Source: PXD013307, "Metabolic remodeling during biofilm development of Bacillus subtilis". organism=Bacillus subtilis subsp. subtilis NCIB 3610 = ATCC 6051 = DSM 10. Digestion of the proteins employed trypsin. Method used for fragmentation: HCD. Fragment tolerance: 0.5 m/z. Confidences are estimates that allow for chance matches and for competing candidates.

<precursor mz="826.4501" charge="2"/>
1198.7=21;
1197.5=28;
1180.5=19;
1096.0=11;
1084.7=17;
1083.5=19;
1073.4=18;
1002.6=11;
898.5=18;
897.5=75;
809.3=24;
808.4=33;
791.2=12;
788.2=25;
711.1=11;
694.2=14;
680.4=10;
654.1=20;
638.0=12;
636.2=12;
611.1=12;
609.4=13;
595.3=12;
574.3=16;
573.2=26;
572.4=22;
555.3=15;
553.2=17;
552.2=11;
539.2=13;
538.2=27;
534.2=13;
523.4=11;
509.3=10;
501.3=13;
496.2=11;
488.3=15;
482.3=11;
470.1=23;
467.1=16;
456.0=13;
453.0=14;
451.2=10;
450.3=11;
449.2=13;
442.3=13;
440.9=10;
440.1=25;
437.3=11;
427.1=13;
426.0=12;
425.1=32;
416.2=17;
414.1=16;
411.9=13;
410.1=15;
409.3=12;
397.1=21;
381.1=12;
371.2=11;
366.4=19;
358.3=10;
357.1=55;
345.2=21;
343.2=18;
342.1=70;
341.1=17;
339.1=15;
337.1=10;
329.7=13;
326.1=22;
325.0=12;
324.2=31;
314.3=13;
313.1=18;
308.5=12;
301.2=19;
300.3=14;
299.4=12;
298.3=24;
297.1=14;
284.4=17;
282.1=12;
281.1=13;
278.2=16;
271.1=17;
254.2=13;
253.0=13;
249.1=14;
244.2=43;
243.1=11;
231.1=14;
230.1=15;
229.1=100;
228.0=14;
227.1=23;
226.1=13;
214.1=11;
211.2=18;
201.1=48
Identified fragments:
201.1  a2
211.2  b2-H2O
226.1  y2-H2O
229.1  b2
244.2  y2
324.2  b3-H2O
342.1  b3
345.2  y3
437.3  b4-H2O
555.3  y5-NH3
572.4  y5
609.4  b6-NH3
897.5  y8
898.5  y8+i
Peptide: EVLLNGEPVENLTPK (99%)
Mods: none
Chemical formula: C73H122N18O25
Precursor mass error: +1.7 ppm
Backbone bonds with an ion: 6 of 14
Measured neutral mass: 1650.886 Da